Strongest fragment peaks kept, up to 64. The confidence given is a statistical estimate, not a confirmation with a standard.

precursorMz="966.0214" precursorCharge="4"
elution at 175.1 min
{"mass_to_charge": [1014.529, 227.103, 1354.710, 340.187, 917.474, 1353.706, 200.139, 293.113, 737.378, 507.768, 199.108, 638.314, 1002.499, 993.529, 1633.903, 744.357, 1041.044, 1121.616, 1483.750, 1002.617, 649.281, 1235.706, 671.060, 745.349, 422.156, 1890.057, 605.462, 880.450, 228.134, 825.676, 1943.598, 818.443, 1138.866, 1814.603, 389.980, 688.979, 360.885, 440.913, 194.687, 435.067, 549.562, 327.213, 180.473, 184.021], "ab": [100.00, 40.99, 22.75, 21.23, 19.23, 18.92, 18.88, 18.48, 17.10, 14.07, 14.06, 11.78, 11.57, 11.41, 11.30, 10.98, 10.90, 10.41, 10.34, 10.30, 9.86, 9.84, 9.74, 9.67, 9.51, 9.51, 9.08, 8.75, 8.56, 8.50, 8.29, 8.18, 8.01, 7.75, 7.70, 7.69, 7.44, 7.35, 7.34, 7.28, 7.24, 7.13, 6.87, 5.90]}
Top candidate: QVYEELLASGAIKPKPEIDEALLPELPPSVQEVMK
ID confidence: 0.60
Could also be: something else (0.40)
Assignments:
200.139 → a2
228.134 → b2
340.187 → internal-PEI
422.156 → internal-YEE
507.768 → y9^2
638.314 → internal-PPSVQE
649.281 → b5
744.357 → b6-H2O
917.474 → y8
1014.529 → y9
1353.706 → y12
1354.710 → y12 M+1

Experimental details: Taxonomy: Chlorobaculum tepidum TLS. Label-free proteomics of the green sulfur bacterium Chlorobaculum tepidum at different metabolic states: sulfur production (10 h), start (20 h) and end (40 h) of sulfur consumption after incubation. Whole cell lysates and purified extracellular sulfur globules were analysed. The digest was prepared with trypsin. Peptides were fragmented with HCD.